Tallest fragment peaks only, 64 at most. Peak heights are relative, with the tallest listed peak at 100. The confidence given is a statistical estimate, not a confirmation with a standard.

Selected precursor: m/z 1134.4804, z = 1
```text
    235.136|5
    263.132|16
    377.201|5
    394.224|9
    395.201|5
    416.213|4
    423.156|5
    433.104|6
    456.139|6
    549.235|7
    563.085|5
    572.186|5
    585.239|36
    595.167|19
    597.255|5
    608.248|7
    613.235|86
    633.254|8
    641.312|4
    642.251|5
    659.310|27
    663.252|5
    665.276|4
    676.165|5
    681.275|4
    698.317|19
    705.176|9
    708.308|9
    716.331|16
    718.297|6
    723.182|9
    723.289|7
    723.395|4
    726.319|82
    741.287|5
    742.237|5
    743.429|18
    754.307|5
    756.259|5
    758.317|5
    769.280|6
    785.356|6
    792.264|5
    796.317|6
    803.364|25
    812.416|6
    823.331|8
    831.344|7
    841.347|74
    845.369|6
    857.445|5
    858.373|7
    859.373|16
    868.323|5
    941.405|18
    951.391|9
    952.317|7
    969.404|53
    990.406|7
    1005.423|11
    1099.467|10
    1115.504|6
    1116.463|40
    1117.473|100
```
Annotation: internal-SGHI 395.20, a6 585.24, b6 613.24, y5 659.31, y6-H2O 698.32, b7-H2O 708.31, y6 716.33, b7 726.32, y7-H2O 785.36, y7 803.36, b8-H2O 823.33, b8 841.35, a9 941.41, b9-H2O 951.39, b9 969.40, parent-H2O 1116.46
Leading candidate: EAMSGHIDQF
Assignment confidence: confident
Modified residues: none
Chemical formula: C48H71N13O17S
Monoisotopic mass: 1133.4812 Da
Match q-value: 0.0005
Taxon: Homo sapiens
Observed mass: 1133.473 Da

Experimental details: The sample comes from Homo sapiens. Experimental condition: material: pleural effusion cells; clinical group: epithelioid malignant pleural mesothelioma; extract: HLA class I peptides (W6/32 immunoprecipitation). No protease was added before measurement. Which instrument? Bruker Daltonics timsTOF series.